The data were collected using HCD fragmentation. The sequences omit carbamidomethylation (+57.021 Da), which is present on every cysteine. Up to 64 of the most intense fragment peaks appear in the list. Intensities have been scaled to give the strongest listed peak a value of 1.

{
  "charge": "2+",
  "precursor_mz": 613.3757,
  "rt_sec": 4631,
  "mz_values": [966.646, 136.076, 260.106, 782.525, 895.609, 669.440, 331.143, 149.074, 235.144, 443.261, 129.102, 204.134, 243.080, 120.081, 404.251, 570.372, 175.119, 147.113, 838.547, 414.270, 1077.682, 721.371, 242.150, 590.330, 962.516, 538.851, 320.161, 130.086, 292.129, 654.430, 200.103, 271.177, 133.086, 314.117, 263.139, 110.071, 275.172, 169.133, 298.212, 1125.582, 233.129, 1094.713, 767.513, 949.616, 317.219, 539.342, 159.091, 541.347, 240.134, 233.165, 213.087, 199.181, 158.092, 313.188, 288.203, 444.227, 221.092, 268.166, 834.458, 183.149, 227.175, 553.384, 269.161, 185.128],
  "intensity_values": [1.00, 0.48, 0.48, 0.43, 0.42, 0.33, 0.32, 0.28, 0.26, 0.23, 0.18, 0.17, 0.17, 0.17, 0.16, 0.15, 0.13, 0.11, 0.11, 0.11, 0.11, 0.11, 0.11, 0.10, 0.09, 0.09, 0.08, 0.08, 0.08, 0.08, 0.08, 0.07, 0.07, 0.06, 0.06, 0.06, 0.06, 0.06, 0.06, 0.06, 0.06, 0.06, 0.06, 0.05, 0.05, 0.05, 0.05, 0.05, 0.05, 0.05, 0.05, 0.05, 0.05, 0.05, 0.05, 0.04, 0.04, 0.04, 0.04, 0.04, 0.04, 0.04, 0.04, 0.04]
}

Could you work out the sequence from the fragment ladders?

Converting the precursor at m/z 613.3757 (2+) to neutral mass gives 1224.737 Da.

Starting from water plus a proton (19.018), the y series reads from the C-terminus:
y1 147.113: +128.095 = K
y2 204.134: +57.021 = G
y3 317.219: +113.085 = L/I
y4 414.270: +97.051 = P
y5 570.372: +156.102 = R
y6 669.440: +99.068 = V
y7 782.525: +113.085 = L/I
y8 895.609: +113.084 = L/I
y9 966.646: +71.037 = A
y10 1094.713: +128.067 = Q
Difference between MH+ and the last y ion: 131.03 = M

b ladder as read from the N-terminus, with a proton (1.007) as the base:
b2 260.106: +259.099 = a gap (could be C(+57.02) + V, or M + Q, in either order)
b3 331.143: +71.037 = A
b4 444.227: +113.084 = L/I

This spectrum was matched to MQALLVRPLGK, which has a computed mass of 1224.738 Da. Caveat: nothing in these steps tells L from I.

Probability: 99%
Assignments: 129.10 [y1-H2O], 130.09 [y1-NH3], 147.11 [y1], 185.13 [int AL], 199.18 [int LL-CO], 200.10 [int QA], 204.13 [y2], 227.18 [int LL], 243.08 [b2-NH3], 260.11 [b2], 268.17 [int PLG], 298.21 [int ALL], 313.19 [int QAL], 314.12 [b3-NH3], 317.22 [y3], 331.14 [b3], 414.27 [y4], 444.23 [b4], 539.34 [y10-NH3^2+], 570.37 [y5], 669.44 [y6], 782.53 [y7], 895.61 [y8], 949.62 [y9-NH3], 966.65 [y9], 1077.68 [y10-NH3], 1094.71 [y10]